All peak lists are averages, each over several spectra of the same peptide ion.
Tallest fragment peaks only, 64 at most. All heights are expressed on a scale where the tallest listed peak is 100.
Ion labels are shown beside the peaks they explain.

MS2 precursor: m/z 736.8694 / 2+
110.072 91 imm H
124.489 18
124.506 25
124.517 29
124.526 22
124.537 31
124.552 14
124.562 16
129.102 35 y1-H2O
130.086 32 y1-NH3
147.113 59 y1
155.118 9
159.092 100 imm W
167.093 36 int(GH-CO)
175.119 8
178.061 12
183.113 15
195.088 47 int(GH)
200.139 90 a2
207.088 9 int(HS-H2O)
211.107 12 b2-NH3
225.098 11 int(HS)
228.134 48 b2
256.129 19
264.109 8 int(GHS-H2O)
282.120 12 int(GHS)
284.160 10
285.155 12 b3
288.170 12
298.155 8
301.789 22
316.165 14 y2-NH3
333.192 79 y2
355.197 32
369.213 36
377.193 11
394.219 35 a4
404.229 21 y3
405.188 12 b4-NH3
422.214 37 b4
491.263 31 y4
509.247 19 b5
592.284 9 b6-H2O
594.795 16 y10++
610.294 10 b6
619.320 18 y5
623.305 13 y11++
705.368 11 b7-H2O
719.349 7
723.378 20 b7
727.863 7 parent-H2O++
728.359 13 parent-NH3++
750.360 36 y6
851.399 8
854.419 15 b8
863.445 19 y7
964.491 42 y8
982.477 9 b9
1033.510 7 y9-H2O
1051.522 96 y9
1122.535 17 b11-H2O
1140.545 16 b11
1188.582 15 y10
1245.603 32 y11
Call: NLGHSTIMQSAWK
Match probability: 99%
Alternatives: none
Modified residues: none; Chemical formula: C64H101N19O19S; Calculated mass: 1471.7242 Da; Explained intensity: 78%; Cleavages seen: 11 of 12; Organism: Escherichia coli

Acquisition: The material is from Escherichia coli. The fragmentation method was HCD.